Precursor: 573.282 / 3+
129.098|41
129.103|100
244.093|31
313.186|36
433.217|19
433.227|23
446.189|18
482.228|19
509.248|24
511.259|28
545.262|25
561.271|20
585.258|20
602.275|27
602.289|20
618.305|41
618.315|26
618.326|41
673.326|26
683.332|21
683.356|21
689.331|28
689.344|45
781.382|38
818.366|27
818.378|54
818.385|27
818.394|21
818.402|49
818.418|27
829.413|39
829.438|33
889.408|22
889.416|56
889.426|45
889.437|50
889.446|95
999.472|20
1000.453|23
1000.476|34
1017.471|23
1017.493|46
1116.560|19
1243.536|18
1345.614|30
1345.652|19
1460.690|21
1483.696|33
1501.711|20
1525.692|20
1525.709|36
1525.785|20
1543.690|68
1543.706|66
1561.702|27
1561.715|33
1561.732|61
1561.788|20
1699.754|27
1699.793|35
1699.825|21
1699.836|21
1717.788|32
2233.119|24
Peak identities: y6 618.31; y7 +A 689.34; y8 +E 818.39; y9 +A 889.43; y10 +Q 1017.49; y10(2+) 509.25; y11 +V 1116.56; y14 +TDQ 1460.69; y15 +T 1561.73; y15(2+) 781.38; b6 602.28; b8 +VQ 829.41; b15 1501.71; y10-H2O 999.47; y10-NH3 1000.45; y15-H2O 1543.71; b6-NH3 585.26; b7-H2O 683.33; b15-H2O 1483.70; a2 129.10; TTDQ internal 446.19
Top hit: GVTTDQVQAEAKESGPT (almost certain)
Mods: none | Elemental formula: C70H116N20O30 | Calculated mass: 1716.8166 Da | Bonds covered: 9 of 16 | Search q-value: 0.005 | Observed mass: 1716.824 Da | Order not fixed by the main ion series: G1-V2, T4-Q6, K12-G15, P16-T17

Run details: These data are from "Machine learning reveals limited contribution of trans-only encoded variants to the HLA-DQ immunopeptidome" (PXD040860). Sample origin: Homo sapiens. Experimental condition: run type: fraction series; strain: IHW09093; material: HLA-homozygous B lymphoblastoid cells; medium: RPMI with 15% fetal bovine serum and sodium pyruvate; extract: HLA-DQ-bound peptides (SPVL3 antibody affinity eluate); fraction: RP-HPLC fraction 16. Digestion: none; peptides measured without protease treatment. Which instrument? TripleTOF 5600.